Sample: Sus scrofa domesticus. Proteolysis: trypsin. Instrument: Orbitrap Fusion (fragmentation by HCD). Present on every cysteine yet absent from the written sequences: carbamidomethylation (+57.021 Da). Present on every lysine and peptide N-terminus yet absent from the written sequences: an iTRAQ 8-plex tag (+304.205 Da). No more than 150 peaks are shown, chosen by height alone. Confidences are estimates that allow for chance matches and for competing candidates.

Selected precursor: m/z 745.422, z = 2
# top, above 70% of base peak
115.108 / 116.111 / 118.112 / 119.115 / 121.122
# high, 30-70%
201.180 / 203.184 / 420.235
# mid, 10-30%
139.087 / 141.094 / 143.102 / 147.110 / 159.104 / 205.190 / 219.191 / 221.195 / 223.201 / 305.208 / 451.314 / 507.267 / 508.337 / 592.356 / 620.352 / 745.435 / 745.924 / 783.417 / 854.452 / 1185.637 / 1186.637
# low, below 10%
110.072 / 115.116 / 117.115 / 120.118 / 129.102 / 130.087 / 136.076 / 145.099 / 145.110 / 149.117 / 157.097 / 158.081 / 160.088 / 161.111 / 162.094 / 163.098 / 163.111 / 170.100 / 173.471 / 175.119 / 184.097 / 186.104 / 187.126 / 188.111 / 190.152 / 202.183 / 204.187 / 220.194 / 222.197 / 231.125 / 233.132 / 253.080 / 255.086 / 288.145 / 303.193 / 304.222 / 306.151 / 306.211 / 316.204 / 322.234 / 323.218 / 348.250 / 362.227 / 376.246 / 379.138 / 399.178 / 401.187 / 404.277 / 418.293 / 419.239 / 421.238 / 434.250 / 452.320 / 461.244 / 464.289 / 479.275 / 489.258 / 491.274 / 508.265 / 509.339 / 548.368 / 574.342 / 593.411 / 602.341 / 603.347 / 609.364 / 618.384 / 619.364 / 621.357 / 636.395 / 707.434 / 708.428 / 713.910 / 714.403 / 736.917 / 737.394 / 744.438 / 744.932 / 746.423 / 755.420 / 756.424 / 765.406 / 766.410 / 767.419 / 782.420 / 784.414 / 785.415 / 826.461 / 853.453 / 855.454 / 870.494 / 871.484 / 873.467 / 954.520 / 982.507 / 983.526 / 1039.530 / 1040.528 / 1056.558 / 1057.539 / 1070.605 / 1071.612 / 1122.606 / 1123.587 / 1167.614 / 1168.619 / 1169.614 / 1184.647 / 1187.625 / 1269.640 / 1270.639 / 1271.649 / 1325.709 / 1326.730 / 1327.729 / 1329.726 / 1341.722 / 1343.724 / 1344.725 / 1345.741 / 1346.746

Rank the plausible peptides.
DSLYAQGK
Certainty: high

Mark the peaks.
115.108 -> reporter, 119.115 -> reporter, 116.111 -> reporter, 121.122 -> reporter, 118.112 -> reporter, 420.235 -> b1, 620.352 -> b3, 507.267 -> b2, 783.417 -> b4, 451.314 -> y1, 508.337 -> y2, 854.452 -> b5, 592.356 -> a3, 602.341 -> b3-H2O, 784.414 -> b4 13C, 707.434 -> y4, 982.507 -> b6, 489.258 -> b2-H2O, 870.494 -> y5, 136.076 -> imm. Y, 755.420 -> a4, 636.395 -> y3, 1070.605 -> y7, 855.454 -> b5 13C, 619.364 -> y3-NH3, 117.115 -> reporter, 1039.530 -> b7, 479.275 -> a2, 120.118 -> reporter, 421.238 -> b1 13C, 621.357 -> b3 13C, 1071.612 -> y7 13C, 756.424 -> a4 13C, 1040.528 -> b7 13C, 452.320 -> y1 13C, 603.347 -> b3-H2O 13C, 954.520 -> a6, 618.384 -> y3-H2O, 736.917 -> p-NH3(2+), 765.406 -> b4-H2O, 826.461 -> a5, 509.339 -> y2 13C, 115.116 -> reporter, 785.415 -> b4 13C2

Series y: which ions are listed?
y1, y2, y3, y4, y5 and y7.